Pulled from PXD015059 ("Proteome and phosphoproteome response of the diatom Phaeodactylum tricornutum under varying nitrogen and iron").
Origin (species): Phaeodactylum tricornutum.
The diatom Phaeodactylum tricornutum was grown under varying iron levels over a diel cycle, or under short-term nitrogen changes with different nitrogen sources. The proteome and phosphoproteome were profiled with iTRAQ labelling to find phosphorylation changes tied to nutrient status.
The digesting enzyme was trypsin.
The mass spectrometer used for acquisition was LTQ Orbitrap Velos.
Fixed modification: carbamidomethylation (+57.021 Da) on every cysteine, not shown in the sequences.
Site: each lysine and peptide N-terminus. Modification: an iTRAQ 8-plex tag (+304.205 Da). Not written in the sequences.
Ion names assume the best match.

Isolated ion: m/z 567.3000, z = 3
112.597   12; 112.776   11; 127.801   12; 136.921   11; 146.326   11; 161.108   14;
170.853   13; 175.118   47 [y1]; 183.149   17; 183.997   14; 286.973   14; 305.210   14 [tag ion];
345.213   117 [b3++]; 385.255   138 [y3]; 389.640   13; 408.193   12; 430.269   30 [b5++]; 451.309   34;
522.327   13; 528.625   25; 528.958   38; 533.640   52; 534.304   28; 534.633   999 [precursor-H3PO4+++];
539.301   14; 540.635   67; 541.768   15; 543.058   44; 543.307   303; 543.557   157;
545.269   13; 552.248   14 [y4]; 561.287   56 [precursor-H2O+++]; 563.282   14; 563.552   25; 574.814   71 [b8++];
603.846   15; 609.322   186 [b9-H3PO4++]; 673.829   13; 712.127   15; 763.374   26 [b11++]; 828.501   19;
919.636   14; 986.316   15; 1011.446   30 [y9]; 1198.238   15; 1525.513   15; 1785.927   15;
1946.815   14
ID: RIDAVSSDS(+79.97)PIR
Confidence in the match: 65%
Not ruled out: something unlisted, probability 35%